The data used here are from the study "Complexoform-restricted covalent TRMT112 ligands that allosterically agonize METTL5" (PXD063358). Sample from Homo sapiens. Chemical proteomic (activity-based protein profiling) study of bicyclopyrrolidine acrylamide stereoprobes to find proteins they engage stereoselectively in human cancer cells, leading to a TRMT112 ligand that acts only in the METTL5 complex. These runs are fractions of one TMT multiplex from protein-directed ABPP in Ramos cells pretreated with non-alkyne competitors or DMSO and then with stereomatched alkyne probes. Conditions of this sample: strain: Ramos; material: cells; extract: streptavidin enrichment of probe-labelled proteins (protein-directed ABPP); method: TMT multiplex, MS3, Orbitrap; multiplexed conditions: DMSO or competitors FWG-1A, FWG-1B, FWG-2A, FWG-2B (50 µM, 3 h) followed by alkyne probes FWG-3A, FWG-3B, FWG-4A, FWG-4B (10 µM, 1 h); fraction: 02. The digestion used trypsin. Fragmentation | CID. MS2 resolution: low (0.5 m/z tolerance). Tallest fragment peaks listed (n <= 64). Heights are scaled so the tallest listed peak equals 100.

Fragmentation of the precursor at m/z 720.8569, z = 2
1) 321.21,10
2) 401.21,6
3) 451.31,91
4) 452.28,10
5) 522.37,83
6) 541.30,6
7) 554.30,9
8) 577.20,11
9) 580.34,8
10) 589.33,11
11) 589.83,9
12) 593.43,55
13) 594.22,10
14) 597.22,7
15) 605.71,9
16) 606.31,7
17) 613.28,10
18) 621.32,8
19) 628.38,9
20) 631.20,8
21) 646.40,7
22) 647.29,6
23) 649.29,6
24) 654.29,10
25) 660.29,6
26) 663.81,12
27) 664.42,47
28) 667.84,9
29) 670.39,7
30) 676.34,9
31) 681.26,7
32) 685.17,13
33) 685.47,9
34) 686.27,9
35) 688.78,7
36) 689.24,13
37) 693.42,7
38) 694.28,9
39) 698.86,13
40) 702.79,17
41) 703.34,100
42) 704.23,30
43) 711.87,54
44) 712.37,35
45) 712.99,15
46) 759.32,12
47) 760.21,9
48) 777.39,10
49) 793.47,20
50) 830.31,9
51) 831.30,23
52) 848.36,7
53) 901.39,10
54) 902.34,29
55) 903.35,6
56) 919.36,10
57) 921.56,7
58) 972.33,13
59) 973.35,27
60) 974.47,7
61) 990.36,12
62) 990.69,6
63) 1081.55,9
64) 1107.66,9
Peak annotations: 451.31 -> y1 | 522.37 -> y2 | 593.43 -> y3 | 664.42 -> y4 | 793.47 -> y5 | 921.56 -> y6 | 1081.55 -> y7 | 541.30 -> y7^2 | 613.28 -> y9^2 | 663.81 -> y10^2 | 777.39 -> b7 | 848.36 -> b8 | 919.36 -> b9 | 990.36 -> b10 | 646.40 -> y4-H2O | 631.20 -> b6-NH3 | 759.32 -> b7-H2O | 830.31 -> b8-H2O | 831.30 -> b8-NH3 | 901.39 -> b9-H2O | 902.34 -> b9-NH3 | 972.33 -> b10-H2O | 973.35 -> b10-NH3 | 711.87 -> parent-H2O^2 | 452.28 -> y1 13C | 903.35 -> b9-NH3 13C | 974.47 -> b10-NH3 13C
Shortlist:
- NTGSC(cam)QEAAAK(tmtpro) 99%
Modifications: carbamidomethylation on C5 and a TMTpro tag on K11
Elemental formula: C51[13C]7H98N16[15N]2O22S
Calculated monoisotopic mass: 1439.6999 Da
Precursor mass error: -0.5 ppm
Explained intensity: 56%
Backbone bonds with an ion: 9 of 10
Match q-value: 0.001
Protein match: Serine palmitoyltransferase 2 (SPTLC2, O15270)
Taxon: Homo sapiens
Observed mass: 1439.699 Da
Order not fixed by the main ion series: G3-S4